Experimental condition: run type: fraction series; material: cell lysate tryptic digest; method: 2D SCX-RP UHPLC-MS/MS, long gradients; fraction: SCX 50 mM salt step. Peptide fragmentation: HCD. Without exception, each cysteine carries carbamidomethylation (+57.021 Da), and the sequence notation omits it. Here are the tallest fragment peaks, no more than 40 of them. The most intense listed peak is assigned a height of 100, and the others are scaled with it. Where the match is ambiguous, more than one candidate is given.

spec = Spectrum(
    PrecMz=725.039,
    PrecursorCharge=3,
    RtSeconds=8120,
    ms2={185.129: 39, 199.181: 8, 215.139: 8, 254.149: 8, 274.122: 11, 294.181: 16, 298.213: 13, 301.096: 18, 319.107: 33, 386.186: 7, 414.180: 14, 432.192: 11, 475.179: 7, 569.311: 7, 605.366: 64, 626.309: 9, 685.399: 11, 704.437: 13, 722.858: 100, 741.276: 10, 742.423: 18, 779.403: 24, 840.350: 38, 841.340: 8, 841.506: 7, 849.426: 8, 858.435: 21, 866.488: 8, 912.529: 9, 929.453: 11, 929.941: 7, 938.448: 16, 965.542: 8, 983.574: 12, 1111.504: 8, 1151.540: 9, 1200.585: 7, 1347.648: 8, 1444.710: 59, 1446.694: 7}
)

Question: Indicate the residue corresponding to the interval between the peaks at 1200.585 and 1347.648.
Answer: Between the peaks lies a gap of 147.063, matching phenylalanine (F), for which the residue mass is 147.068.

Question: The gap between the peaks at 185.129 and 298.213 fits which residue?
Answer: That is a gap of 113.084, so it matches leucine or isoleucine (L/I) (residue mass 113.084).

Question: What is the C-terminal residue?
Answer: It is lysine (K).

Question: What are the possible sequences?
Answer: ALLCGTLPFDDEHVPTLFK
Probability: 99%

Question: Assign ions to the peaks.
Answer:
* 185.129 = b2
* 215.139 = internal TL
* 274.122 = internal LC
* 294.181 = y2
* 298.213 = b3
* 301.096 = internal CGT-H2O
* 319.107 = internal CGT
* 432.192 = internal LCGT
* 475.179 = internal PFDD
* 605.366 = y5
* 704.437 = y6
* 722.858 = y12^2
* 779.403 = y13^2
* 849.426 = y15-H2O^2
* 858.435 = y15^2
* 929.453 = y16-H2O^2
* 929.941 = y16-NH3^2
* 938.448 = y16^2
* 1200.585 = y10
* 1347.648 = y11
* 1444.710 = y12

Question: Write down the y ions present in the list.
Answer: y2, y5, y6, y10, y11, y12, y13, y15 and y16.

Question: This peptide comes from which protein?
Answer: 5'-AMP-activated protein kinase catalytic subunit alpha-2 (PRKAA2, P54646), residues 206 to 224.

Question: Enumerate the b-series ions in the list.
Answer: b2 and b3.